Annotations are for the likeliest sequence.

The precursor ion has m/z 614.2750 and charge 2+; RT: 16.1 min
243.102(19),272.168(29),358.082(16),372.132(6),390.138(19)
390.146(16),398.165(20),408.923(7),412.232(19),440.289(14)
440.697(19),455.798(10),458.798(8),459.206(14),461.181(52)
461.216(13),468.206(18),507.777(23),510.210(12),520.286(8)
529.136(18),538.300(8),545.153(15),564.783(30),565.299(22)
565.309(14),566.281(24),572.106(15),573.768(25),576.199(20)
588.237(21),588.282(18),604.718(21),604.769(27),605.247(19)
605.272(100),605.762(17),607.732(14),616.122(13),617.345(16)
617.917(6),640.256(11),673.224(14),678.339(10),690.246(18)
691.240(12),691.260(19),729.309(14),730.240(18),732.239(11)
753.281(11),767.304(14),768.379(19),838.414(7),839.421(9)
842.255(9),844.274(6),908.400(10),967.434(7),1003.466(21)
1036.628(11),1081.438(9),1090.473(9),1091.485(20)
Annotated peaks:
390.15 y2 +Y[Phospho]K
461.18 y3 +A
576.20 y4 +D
690.25 y5 +N
1003.47 y8 +TLV
1090.47 y9 +S
538.30 b5
838.41 b8 +NDA
1081.44 b9 +Y[Phospho]
372.13 y2-H2O
673.22 y5-NH3
520.29 b5-H2O
605.27 p-H2O++
605.76 p-NH3++
Candidate peptides:
1. HSTLVNDAY[Phospho]K (prob. 99%)
Modifications: phosphorylation on Y9
Monoisotopic mass: 1226.5333 Da
Mass error: +1.8 ppm
Share of listed intensity explained: 28%
Bonds covered: 7 of 9
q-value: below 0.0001
From protein: Iron-sulfur cluster co-chaperone protein HscB (HSCB, Q8IWL3)
Residues: 120-129
Observed mass: 1226.535 Da

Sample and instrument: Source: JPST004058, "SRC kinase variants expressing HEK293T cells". Sample source (organism): Homo sapiens. The sample: strain: HEK293T; material: cell lysate; extract: TiO2 phosphopeptide enrichment. Digestion of the proteins employed trypsin.